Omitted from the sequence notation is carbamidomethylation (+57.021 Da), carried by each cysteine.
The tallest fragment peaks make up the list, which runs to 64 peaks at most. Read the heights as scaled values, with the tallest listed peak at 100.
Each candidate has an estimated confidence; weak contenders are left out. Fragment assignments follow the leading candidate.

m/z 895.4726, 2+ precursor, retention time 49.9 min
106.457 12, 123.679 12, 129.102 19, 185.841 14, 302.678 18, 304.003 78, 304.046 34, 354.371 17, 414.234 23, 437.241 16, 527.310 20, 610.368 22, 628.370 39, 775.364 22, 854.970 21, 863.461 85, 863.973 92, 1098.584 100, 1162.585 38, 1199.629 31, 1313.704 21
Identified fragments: [(1162.585, "y10"), (414.234, "b4"), (527.310, "b5 +L"), (628.370, "b6 +T"), (775.364, "y7-CH4SO"), (1098.584, "y10-CH4SO"), (1199.629, "y11-CH4SO"), (610.368, "b6-H2O"), (1313.704, "b13-H2O")]
Candidates: {"KGVELTPLLHGGEHM(ox)R": "60%"}
Precursor neutral mass: 1788.931 Da

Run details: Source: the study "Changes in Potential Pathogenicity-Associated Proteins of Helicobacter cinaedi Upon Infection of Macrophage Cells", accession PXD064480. The sample is from Helicobacter cinaedi CCUG 18818 = ATCC BAA-847. Sample details: strain: ATCC BAA-847. Proteolytic enzyme: trypsin. The mass spectrometer used for acquisition was Q Exactive HF.